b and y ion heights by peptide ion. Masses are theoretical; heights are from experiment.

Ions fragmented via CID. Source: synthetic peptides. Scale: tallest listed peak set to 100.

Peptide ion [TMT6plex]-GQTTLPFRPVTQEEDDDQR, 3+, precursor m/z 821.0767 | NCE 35
287.192, int 1.4 (b_1);
303.178, int 40.8 (y_2);
415.250, int 2.8 (b_2);
418.204, int 11.3 (y_3);
516.298, int 4.2 (b_3);
533.231, int 15.5 (y_4);
565.830, int 9.9 (b_8²⁺);
614.356, int 1.4 (b_9²⁺);
617.346, int 9.9 (b_4);
648.258, int 5.6 (y_5);
663.890, int 2.8 (b_10²⁺);
666.289, int 2.8 (y_11²⁺);
714.414, int 4.2 (b_11²⁺);
730.430, int 22.5 (b_5);
744.340, int 2.8 (y_12²⁺);
777.301, int 7.0 (y_6);
778.443, int 8.5 (b_12²⁺);
842.965, int 12.7 (b_13²⁺);
866.400, int 7.0 (y_14²⁺);
906.344, int 2.8 (y_7);
907.486, int 9.9 (b_14²⁺);
964.999, int 33.8 (b_15²⁺);
973.466, int 7.0 (y_16²⁺);
974.551, int 7.0 (b_7);
1022.513, int 28.2 (b_16²⁺);
1023.990, int 8.5 (y_17²⁺);
1080.026, int 100.0 (b_17²⁺);
1130.652, int 5.6 (b_8);
1135.450, int 7.0 (y_9);
1144.056, int 9.9 (b_18²⁺);
1331.571, int 9.9 (y_11);
1487.672, int 1.4 (y_12)

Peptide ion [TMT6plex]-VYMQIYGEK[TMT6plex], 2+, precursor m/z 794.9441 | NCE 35
329.239, int 26.0 (b_1);
376.276, int 58.0 (y_1);
492.302, int 62.0 (b_2);
505.318, int 10.0 (y_2);
562.340, int 50.0 (y_3);
623.342, int 57.0 (b_3);
630.828, int 11.0 (y_8²⁺);
725.403, int 100.0 (y_4);
751.401, int 98.0 (b_4);
838.487, int 61.0 (y_5);
864.485, int 73.0 (b_5);
966.546, int 30.0 (y_6);
1027.548, int 27.0 (b_6);
1084.570, int 8.0 (b_7);
1097.586, int 45.0 (y_7);
1213.612, int 34.0 (b_8);
1260.650, int 88.0 (y_8)

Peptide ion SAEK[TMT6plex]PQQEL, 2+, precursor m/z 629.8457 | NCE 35
261.145, int 2.0 (y_2);
371.718, int 4.0 (b_5²⁺);
389.203, int 4.0 (y_3);
486.290, int 14.0 (y_6²⁺);
499.777, int 24.0 (b_7²⁺);
517.262, int 2.0 (y_4);
550.811, int 10.0 (y_7²⁺);
564.298, int 95.0 (b_8²⁺);
586.330, int 6.0 (y_8²⁺);
614.314, int 93.0 (y_5);
645.377, int 100.0 (b_4);
742.430, int 4.0 (b_5);
870.488, int 16.0 (b_6);
971.572, int 5.0 (y_6);
998.547, int 10.0 (b_7)

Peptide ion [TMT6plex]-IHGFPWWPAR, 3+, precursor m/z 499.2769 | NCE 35
175.119, int 2.0 (y_1);
240.660, int 6.0 (b_2²⁺);
269.171, int 10.0 (b_3²⁺);
343.254, int 45.0 (b_1);
358.187, int 2.0 (y_5²⁺);
391.232, int 4.0 (b_5²⁺);
406.714, int 100.0 (y_6²⁺);
480.313, int 12.0 (b_2);
484.271, int 9.0 (b_6²⁺);
529.288, int 31.0 (y_4);
537.335, int 12.0 (b_3);
577.288, int 12.0 (y_9²⁺);
661.356, int 2.0 (b_9²⁺);
684.403, int 75.0 (b_4);
715.367, int 11.0 (y_5);
812.420, int 23.0 (y_6);
967.535, int 1.0 (b_6)

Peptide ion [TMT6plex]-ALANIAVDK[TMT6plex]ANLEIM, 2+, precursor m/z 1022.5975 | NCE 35
301.207, int 2.0 (b_1);
414.291, int 5.0 (b_2);
485.328, int 5.0 (b_3);
599.371, int 11.0 (b_4);
619.312, int 1.0 (y_5);
631.355, int 2.0 (y_9²⁺);
666.873, int 2.0 (y_10²⁺);
677.927, int 6.0 (b_9²⁺);
690.349, int 1.0 (y_6);
712.456, int 16.0 (b_5);
713.445, int 9.0 (b_10²⁺);
770.467, int 19.0 (b_11²⁺);
783.493, int 13.0 (b_6);
815.955, int 3.0 (y_13²⁺);
827.009, int 17.0 (b_12²⁺);
872.497, int 4.0 (y_14²⁺);
882.561, int 15.0 (b_7);
891.530, int 100.0 (b_13²⁺);
948.072, int 64.0 (b_14²⁺);
997.588, int 17.0 (b_8);
1047.607, int 18.0 (y_7);
1162.634, int 9.0 (y_8);
1261.702, int 4.0 (y_9);
1332.740, int 10.0 (y_10);
1354.846, int 2.0 (b_9);
1425.883, int 4.0 (b_10);
1445.823, int 3.0 (y_11);
1539.926, int 1.0 (b_11);
1559.866, int 3.0 (y_12);
1630.904, int 2.0 (y_13)

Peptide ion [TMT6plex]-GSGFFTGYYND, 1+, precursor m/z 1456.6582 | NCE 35
431.245, int 4.0 (b_3);
578.314, int 31.0 (b_4);
725.382, int 42.0 (b_5);
732.284, int 2.0 (y_6);
826.430, int 39.0 (b_6);
879.352, int 2.0 (y_7);
883.451, int 52.0 (b_7);
1046.514, int 100.0 (b_8);
1209.578, int 64.0 (b_9);
1323.621, int 88.0 (b_10)

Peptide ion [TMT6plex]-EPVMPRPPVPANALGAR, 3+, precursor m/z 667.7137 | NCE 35
301.174, int 2.0 (y_6²⁺);
359.213, int 20.0 (b_1);
385.219, int 2.0 (y_8²⁺);
416.262, int 1.0 (y_4);
434.754, int 1.0 (y_9²⁺);
456.266, int 5.0 (b_2);
470.268, int 25.0 (b_6²⁺);
487.299, int 2.0 (y_5);
518.794, int 2.0 (b_7²⁺);
531.806, int 14.0 (y_11²⁺);
555.334, int 9.0 (b_3);
567.321, int 1.0 (b_8²⁺);
601.342, int 3.0 (y_6);
609.857, int 3.0 (y_12²⁺);
616.855, int 9.0 (b_9²⁺);
686.374, int 17.0 (b_4);
700.900, int 4.0 (b_11²⁺);
723.904, int 5.0 (y_14²⁺);
757.921, int 9.0 (b_12²⁺);
769.432, int 16.0 (y_8);
773.438, int 3.0 (y_15²⁺);
783.427, int 2.0 (b_5);
793.440, int 13.0 (b_13²⁺);
821.964, int 100.0 (y_16²⁺);
849.982, int 9.0 (b_14²⁺);
878.492, int 15.0 (b_15²⁺);
914.011, int 16.0 (b_16²⁺);
939.528, int 2.0 (b_6);
965.553, int 3.0 (y_10);
1062.605, int 26.0 (y_11)

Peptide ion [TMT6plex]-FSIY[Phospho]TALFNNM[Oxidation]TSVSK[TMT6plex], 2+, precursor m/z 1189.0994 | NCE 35
376.276, int 30.0 (y_1);
377.239, int 23.0 (b_1);
463.308, int 48.0 (y_2);
464.271, int 25.0 (b_2);
562.376, int 19.0 (y_3);
563.292, int 2.0 (y_8²⁺);
577.355, int 26.0 (b_3);
636.826, int 3.0 (y_9²⁺);
649.408, int 23.0 (y_4);
750.456, int 32.0 (y_5);
779.411, int 1.0 (y_12²⁺);
820.384, int 19.0 (b_4);
897.491, int 17.0 (y_6);
900.926, int 1.0 (y_13²⁺);
921.432, int 22.0 (b_5);
992.469, int 49.0 (b_6);
1000.984, int 7.0 (y_15²⁺);
1011.534, int 28.0 (y_7);
1105.553, int 100.0 (b_7);
1125.577, int 90.0 (y_8);
1252.622, int 54.0 (b_8);
1272.646, int 65.0 (y_9);
1366.665, int 29.0 (b_9);
1385.730, int 33.0 (y_10);
1456.767, int 15.0 (y_11);
1480.708, int 18.0 (b_10);
1557.814, int 18.0 (y_12);
1627.743, int 9.0 (b_11);
1800.844, int 12.0 (y_13);
1815.823, int 2.0 (b_13);
1913.928, int 7.0 (y_14);
1914.891, int 15.0 (b_14)